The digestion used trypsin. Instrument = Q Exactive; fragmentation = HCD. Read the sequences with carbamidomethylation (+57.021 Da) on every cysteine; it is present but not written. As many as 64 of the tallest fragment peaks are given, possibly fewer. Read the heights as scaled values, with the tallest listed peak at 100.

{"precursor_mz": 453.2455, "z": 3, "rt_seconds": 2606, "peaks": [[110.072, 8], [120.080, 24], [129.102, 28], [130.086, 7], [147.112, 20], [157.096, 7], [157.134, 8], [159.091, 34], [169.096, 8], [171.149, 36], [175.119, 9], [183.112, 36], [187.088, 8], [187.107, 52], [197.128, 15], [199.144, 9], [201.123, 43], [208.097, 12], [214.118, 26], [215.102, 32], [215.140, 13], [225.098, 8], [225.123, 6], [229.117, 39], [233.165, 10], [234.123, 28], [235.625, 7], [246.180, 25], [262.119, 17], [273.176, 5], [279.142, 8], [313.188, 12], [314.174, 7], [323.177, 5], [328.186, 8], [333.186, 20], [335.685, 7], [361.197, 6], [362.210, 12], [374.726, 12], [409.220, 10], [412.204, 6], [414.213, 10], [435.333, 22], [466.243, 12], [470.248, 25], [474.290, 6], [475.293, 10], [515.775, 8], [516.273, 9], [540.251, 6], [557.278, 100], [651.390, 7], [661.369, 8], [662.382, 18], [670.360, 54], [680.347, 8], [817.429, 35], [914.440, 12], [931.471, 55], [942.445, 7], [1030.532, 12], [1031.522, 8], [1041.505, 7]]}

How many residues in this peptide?
Residues: 12.

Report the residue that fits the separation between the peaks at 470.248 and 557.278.
The observed gap, 87.030, agrees with the residue mass of serine (S), 87.032.

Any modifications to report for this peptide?
No, none.

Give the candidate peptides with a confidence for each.
LDVVNFISHGTR
Probability: 0.99

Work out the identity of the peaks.
175.119 y1 | 333.186 y3 | 470.248 y4 | 235.625 y4(2+) | 557.278 y5 | 279.142 y5(2+) | 670.360 y6 | 335.685 y6(2+) | 817.429 y7 | 409.220 y7(2+) | 931.471 y8 | 466.243 y8(2+) | 1030.532 y9 | 515.775 y9(2+) | 229.117 b2 | 328.186 b3 | 540.251 y5-NH3 | 914.440 y8-NH3 | 201.123 a2 | 171.149 int. VV-CO | 187.107 int. DV-CO | 199.144 int. VV | 214.118 int. VN | 215.102 int. DV | 225.098 int. SH | 234.123 int. NF-CO | 262.119 int. NF | 313.188 int. VVN | 110.072 H immonium | 120.080 F immonium | 516.273 y9(2+)+i

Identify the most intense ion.
The signal at m/z 557.278 corresponds to y5, namely the last 5 residues (SHGTR), charge 1+.

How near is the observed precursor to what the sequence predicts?
A theoretical m/z of 453.2456 puts the error at -0.2 ppm.